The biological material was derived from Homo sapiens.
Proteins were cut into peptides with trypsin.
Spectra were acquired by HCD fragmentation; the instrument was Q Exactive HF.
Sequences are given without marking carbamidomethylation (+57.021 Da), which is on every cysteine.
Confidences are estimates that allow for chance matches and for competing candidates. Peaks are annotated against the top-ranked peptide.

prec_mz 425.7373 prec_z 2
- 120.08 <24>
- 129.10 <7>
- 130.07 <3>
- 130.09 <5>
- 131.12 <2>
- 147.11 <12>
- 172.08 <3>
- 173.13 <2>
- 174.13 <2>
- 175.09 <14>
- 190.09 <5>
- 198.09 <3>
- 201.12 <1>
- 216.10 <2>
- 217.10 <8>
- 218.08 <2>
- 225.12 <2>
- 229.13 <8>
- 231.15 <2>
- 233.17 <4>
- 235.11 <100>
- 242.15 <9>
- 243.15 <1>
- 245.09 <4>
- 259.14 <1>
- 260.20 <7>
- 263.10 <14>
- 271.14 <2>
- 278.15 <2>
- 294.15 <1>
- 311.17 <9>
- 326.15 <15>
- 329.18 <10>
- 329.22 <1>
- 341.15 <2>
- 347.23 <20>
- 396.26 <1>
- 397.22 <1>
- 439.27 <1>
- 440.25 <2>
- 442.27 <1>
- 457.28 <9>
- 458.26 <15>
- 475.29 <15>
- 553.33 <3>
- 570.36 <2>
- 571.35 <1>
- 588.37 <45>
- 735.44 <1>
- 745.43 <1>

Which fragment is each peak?
147.11	y1 +K
260.20	y2 +L
347.23	y3 +S
475.29	y4 +Q
588.37	y5 +L
735.44	y6 +F
263.10	b2 +DF
129.10	y1-H2O
130.09	y1-NH3
329.22	y3-H2O
457.28	y4-H2O
458.26	y4-NH3
570.36	y5-H2O
571.35	y5-NH3
245.09	b2-H2O
235.11	a2
173.13	SL-CO internal
198.09	QS-H2O internal
201.12	SL internal
216.10	QS internal
242.15	LQ internal
311.17	LQS-H2O internal
329.18	LQS internal
442.27	LQSL internal
120.08	immonium F

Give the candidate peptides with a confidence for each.
DFLQSLK - secure

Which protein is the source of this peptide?
Alpha-2-antiplasmin (SERPINF2, P08697), residues 455 to 461.

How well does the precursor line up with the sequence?
The computed m/z is 425.7371; the error is therefore +0.5 ppm.

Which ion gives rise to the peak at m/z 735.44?
m/z: 735.44 | Ion: y6 | Description: the last 6 residues (FLQSLK), charge 1+

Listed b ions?
b2.